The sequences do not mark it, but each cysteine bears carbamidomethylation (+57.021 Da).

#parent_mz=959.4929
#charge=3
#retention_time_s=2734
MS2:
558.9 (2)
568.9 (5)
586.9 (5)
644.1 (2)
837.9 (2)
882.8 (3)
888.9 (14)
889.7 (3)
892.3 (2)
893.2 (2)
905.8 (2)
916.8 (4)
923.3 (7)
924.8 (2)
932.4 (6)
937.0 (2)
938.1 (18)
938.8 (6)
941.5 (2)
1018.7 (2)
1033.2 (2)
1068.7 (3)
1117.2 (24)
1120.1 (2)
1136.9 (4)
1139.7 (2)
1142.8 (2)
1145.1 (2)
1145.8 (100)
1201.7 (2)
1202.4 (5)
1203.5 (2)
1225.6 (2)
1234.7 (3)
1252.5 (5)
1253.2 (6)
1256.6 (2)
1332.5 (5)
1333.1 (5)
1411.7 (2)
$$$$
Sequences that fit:
1. IVCTIGPASESVETLVKLM(+15.99)NAGMNVAR, probability 0.50
2. IVCTIGPASESVETLVKLMNAGM(+15.99)NVAR, probability 0.40
Protein match: Pyruvate kinase (C8U37_10753, A0A2T5ILI6)
Protein's organism: Trichococcus patagoniensis
Neutral mass: 2875.457 Da
Ions assigned (top candidate): y(22)^2 at 1145.8; y(21)^2 at 1117.2; y(25)^3 at 888.9; y(24)^2 at 1252.5; y(20)^2 at 1068.7; b(17)^2 at 893.2

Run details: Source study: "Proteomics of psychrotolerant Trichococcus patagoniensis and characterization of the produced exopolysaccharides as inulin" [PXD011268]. Species sampled: Trichococcus patagoniensis. Recorded for this sample: strain: DSM 18806T; material: cells; treatment: growth at 0 °C; extract: French press lysate, in-gel tryptic digest; fraction: gel slice b. Digestion protease: trypsin. These are CID spectra acquired on LTQ Orbitrap. Fragment masses are of low resolution, good to about 0.5 m/z.